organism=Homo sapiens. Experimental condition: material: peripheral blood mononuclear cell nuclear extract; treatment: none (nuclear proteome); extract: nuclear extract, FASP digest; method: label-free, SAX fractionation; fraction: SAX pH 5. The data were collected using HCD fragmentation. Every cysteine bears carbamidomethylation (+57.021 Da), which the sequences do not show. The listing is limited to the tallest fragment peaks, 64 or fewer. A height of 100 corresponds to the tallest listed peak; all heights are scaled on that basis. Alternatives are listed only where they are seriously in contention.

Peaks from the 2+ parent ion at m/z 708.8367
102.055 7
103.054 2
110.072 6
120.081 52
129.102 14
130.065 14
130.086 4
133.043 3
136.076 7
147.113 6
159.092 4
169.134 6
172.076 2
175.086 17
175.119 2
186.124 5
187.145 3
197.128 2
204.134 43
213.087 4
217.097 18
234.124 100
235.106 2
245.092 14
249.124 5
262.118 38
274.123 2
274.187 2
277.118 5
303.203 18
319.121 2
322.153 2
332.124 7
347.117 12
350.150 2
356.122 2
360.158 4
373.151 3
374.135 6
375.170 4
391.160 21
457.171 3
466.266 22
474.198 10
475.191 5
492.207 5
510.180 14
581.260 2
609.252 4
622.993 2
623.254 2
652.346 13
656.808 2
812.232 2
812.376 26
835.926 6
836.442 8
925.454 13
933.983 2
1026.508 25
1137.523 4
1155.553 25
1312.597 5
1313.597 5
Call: NFETICWYVGK
Chance of being right: 0.99
PTMs: only the fixed ones | Monoisotopic mass: 1415.6544 Da | Precursor error: +3.2 ppm | Bond coverage: 9 of 10 | Protein: Histone lysine demethylase PHF8 (PHF8, Q9UPP1) | Neutral mass: 1415.659 Da | Stretches of unproven order: N1-F2
Ion assignments:
102.055 7 imm(E)
103.054 2 unknown
110.072 6 unknown
120.081 52 imm(F)
129.102 14 y1-H2O
130.065 14 unknown
130.086 4 y1-NH3
133.043 3 imm(C(cam))
136.076 7 imm(Y)
147.113 6 y1
159.092 4 imm(W)
169.134 6 unknown
172.076 2 unknown
175.086 17 unknown
175.119 2 unknown
186.124 5 y2-H2O
187.145 3 unknown
197.128 2 unknown
204.134 43 y2
213.087 4 unknown
217.097 18 unknown
234.124 100 a2
235.106 2 unknown
245.092 14 b2-NH3
249.124 5 int FE-CO
262.118 38 b2
274.123 2 int IC
274.187 2 unknown
277.118 5 int FE
303.203 18 y3
319.121 2 int CW-CO
322.153 2 int WY-CO
332.124 7 unknown
347.117 12 int CW
350.150 2 int WY
356.122 2 unknown
360.158 4 unknown
373.151 3 b3-H2O
374.135 6 b3-NH3
375.170 4 int TIC
391.160 21 b3
457.171 3 unknown
466.266 22 y4
474.198 10 b4-H2O
475.191 5 unknown
492.207 5 b4
510.180 14 int CWY
581.260 2 unknown
609.252 4 int CWYV
622.993 2 unknown
623.254 2 unknown
652.346 13 y5
656.808 2 unknown
812.232 2 unknown
812.376 26 y6
835.926 6 unknown
836.442 8 unknown
925.454 13 y7
933.983 2 unknown
1026.508 25 y8
1137.523 4 unknown
1155.553 25 y9
1312.597 5 unknown
1313.597 5 unknown